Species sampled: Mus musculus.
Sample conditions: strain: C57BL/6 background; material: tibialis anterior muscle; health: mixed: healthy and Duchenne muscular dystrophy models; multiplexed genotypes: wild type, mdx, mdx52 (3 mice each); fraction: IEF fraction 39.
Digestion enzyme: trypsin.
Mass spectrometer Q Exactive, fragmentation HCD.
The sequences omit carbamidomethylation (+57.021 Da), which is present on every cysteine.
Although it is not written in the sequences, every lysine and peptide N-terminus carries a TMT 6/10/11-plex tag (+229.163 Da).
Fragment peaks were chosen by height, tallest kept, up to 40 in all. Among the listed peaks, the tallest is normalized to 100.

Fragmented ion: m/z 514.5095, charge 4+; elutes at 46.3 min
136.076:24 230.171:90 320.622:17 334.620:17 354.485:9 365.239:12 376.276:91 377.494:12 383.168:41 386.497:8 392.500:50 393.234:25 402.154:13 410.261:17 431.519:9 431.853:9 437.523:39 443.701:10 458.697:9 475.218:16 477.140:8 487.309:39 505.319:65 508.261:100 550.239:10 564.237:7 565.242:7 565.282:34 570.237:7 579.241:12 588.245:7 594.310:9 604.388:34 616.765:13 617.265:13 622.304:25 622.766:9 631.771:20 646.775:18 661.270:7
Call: no confident match